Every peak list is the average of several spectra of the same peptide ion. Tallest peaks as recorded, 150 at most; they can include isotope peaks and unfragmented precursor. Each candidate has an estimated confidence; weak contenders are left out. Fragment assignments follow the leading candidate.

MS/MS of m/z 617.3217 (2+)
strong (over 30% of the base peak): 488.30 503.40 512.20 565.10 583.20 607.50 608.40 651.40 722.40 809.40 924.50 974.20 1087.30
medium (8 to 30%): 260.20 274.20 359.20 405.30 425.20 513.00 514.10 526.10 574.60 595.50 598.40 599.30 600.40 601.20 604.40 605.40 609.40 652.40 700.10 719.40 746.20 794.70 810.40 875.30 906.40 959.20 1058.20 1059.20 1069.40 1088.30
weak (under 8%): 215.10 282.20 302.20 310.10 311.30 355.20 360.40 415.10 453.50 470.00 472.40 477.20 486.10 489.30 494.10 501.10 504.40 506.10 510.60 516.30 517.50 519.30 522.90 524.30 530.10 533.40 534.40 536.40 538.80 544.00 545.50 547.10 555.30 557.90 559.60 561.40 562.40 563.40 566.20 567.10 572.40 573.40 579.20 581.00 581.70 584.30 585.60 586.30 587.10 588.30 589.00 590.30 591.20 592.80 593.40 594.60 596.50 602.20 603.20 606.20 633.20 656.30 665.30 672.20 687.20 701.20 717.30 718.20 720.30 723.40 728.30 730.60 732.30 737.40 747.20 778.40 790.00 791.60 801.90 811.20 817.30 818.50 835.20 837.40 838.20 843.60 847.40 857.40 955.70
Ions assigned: 260.20: y2+ +IK; 359.20: y3+ +V; 488.30: y4+ +E; 651.40: y5+ +Y; 722.40: y6+ +A; 809.40: y7+ +S; 405.30: y7++; 924.50: y8+ +D; 310.10: b3+ +Q[-17.0265]VV; 425.20: b4+ +D; 512.20: b5+ +S; 583.20: b6+ +A; 746.20: b7+ +Y; 875.30: b8+ +E; 974.20: b9+ +V; 1087.30: b10+ +I; 906.40: y8-H2O+; 728.30: b7-H2O+; 857.40: b8-H2O+; 1069.40: b10-H2O+; 282.20: a3+; 608.40: parent-H2O++; 360.40: y3+ isotope; 489.30: y4+ isotope; 584.30: b6+ isotope; 652.40: y5+ isotope; 723.40: y6+ isotope; 747.20: b7+ isotope; 810.40: y7+ isotope; 1088.30: b10+ isotope
Top candidate: Q[-17.0265]VVDSAYEVIK (prob. 0.99)
Modified residues: cyclisation to pyroglutamate on Q1
Share of listed intensity explained: 50%
Protein: L-lactate dehydrogenase A chain (Ldha, P04642)
Protein positions: 233-243
Protein's organism: Rattus norvegicus
Order taken from the database: Q1-V3

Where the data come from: Organism of origin: Rattus norvegicus. These are CID spectra. Expect fragment mass errors of up to 0.5 m/z.